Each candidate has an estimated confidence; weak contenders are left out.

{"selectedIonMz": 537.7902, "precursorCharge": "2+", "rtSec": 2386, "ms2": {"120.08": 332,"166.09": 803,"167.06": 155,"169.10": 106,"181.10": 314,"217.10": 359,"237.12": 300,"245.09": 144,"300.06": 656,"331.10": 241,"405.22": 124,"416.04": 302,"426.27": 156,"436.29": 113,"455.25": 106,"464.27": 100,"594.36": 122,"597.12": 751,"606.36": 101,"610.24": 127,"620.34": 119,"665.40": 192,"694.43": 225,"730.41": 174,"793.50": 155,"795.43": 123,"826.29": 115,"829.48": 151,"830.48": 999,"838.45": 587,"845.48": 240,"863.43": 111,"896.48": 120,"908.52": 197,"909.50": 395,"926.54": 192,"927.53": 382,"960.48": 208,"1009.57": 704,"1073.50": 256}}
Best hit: M(+15.99)PPLKSPAAF
Confidence: 99%
Could also be: none
Elemental formula: C50H79N11O13S | Precursor error: +7.3 ppm | Matched intensity: 48% | Bond coverage: 6 of 9 | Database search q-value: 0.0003 | Neutral mass: 1073.566 Da
Matched peaks:
  166.09 y1
  181.10 b2-CH4SO
  217.10 a2
  237.12 y2
  245.09 b2
  405.22 y4
  426.27 int(PLKS)
  436.29 int(PPLK)
  455.25 b9++
  464.27 y9++
  606.36 b6-CH4SO
  620.34 y6
  830.48 y8
  838.45 b8
  845.48 b9-CH4SO
  909.50 b9
  927.53 y9

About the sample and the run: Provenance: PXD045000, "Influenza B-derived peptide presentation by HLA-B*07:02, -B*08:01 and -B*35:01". Organism of origin: Homo sapiens. Sample details: strain: C1R.B*35:01; material: B-lymphoblastoid cells; genotype: transfected with HLA-B*35:01; treatment: uninfected; extract: HLA class I peptides immunopurified with W6/32 antibody; fraction: pool 1. No enzymatic digestion preceded the measurement of these peptides. Spectra from Q Exactive.